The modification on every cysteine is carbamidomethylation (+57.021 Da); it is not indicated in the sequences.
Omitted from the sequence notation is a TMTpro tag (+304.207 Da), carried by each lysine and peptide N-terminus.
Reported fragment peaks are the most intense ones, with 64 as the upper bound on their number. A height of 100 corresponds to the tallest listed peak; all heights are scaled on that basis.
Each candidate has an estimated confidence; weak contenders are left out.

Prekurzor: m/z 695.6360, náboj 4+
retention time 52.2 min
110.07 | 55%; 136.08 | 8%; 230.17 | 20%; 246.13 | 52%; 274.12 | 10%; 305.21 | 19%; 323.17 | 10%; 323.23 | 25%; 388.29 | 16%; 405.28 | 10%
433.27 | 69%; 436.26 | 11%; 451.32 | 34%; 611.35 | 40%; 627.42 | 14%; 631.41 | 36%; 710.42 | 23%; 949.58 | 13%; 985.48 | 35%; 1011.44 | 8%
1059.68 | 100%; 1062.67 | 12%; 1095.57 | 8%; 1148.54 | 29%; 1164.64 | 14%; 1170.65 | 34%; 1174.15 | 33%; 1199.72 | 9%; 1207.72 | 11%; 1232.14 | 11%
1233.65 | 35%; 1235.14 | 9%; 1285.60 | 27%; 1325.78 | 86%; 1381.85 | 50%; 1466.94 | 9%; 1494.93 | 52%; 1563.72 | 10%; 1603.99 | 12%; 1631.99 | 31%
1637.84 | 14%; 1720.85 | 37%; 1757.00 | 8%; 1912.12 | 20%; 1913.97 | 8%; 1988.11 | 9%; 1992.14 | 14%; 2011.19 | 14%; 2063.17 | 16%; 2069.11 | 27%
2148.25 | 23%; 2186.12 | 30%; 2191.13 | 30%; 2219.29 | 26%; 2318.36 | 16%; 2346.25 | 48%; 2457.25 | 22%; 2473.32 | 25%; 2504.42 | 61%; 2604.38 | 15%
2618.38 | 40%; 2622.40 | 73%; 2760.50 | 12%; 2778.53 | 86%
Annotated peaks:
451.32  y1
611.35  y2
710.42  y3
985.48  y5
1148.54  y6
1285.60  y7
1720.85  y11
433.27  b1
1059.68  b4
1381.85  b7
1494.93  b8
1631.99  b9
405.28  a1
1466.94  a8
1603.99  a9
323.17  int. PPQ
436.26  int. PPQI
627.42  int. PPK
949.58  int. PPKPPQ
110.07  H immonium
136.08  Y immonium
305.21  cleaved tag
Sequences that fit:
* QPPKPPQIHYCDVCK [99%]
Formula: C106[13C]21H202N26[15N]6O32S2
Explained intensity: 39%
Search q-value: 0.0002
Species: Rattus norvegicus
Observed mass: 2778.515 Da
Residues the ladder does not order: P2-K4, P5-Q7, C11-D12

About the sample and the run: Species: Rattus norvegicus. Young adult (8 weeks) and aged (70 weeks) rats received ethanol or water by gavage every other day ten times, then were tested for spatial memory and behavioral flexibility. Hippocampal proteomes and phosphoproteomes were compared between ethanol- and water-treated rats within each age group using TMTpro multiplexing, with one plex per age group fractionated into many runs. The sample: material: hippocampus; time: young adult (8 weeks old at start); tmt mix: ethanol gavage and water gavage rats; fraction: 10. Protease: trypsin. The measurements were made on Q Exactive HF.